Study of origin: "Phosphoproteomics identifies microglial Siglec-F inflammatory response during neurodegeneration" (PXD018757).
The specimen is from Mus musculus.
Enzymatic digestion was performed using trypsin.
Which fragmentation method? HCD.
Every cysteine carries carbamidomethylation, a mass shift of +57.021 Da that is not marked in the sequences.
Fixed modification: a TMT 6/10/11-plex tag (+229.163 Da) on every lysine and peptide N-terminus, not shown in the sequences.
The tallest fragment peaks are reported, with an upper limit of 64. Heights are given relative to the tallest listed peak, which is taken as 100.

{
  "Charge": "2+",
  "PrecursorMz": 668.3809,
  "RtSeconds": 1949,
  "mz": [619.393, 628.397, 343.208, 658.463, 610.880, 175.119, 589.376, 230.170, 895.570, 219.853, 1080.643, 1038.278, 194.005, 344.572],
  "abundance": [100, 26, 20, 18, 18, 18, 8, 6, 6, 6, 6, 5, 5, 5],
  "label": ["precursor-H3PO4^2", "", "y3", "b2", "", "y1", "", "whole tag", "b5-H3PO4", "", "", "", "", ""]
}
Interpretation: AKPAS(ph)PAR (0.90)
Modifications: phosphorylation on S5; Molecular formula: C50[13C]8H101N14[15N]2O17P; Theoretical neutral mass: 1334.7477 Da; Precursor error: -0.4 ppm; Share of listed intensity explained: 68%; Source protein: Microtubule-associated protein 1A (Map1a, Q9QYR6); Location: 2587-2594; Protein's organism: Mus musculus; Neutral mass: 1334.747 Da